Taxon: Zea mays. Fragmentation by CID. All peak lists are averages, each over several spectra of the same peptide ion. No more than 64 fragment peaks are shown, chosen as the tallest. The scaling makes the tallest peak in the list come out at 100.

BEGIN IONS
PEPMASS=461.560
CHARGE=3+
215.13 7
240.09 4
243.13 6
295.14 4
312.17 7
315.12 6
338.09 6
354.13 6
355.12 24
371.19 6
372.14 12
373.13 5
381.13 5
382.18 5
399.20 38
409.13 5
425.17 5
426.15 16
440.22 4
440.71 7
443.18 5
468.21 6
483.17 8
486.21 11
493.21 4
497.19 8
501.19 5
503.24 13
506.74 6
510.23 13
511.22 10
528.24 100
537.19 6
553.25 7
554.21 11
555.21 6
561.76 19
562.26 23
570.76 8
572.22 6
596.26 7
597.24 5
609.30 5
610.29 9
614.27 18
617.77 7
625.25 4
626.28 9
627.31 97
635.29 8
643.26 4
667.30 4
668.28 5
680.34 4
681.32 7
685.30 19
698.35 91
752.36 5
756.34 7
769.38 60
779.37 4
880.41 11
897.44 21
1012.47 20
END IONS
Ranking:
#1 LEQDQAAVESHR, 0.99
Modified residues: none | Elemental formula: C56H91N19O22 | Intensity explained: 85% | Bonds covered: 10 of 11
Ion assignments: 215.13 = a2+ | 243.13 = b2+ | 295.14 = y2-NH3+ | 312.17 = y2+ | 315.12 = internal-DQA | 354.13 = internal-ESH | 355.12 = internal-EQD-H2O | 371.19 = b3+ | 372.14 = internal-QDQ | 373.13 = internal-EQD | 382.18 = y3-NH3+ | 399.20 = y3+ | 440.22 = y8-H2O++ | 440.71 = y8-NH3++ | 443.18 = internal-QDQA | 486.21 = b4+ | 501.19 = internal-EQDQ | 506.74 = y9++ | 510.23 = y4-H2O+ | 511.22 = y4-NH3+ | 528.24 = y4+ | 561.76 = y10-H2O++ | 562.26 = y10-NH3++ | 570.76 = y10++ | 596.26 = b5-H2O+ | 597.24 = b5-NH3+ | 609.30 = y5-H2O+ | 610.29 = y5-NH3+ | 614.27 = b5+ | 626.28 = y11-H2O++ | 627.31 = y5+ | 635.29 = y11++ | 667.30 = b6-H2O+ | 668.28 = b6-NH3+ | 680.34 = y6-H2O+ | 681.32 = y6-NH3+ | 685.30 = b6+ | 698.35 = y6+ | 752.36 = y7-NH3+ | 756.34 = b7+ | 769.38 = y7+ | 880.41 = y8-NH3+ | 897.44 = y8+ | 1012.47 = y9+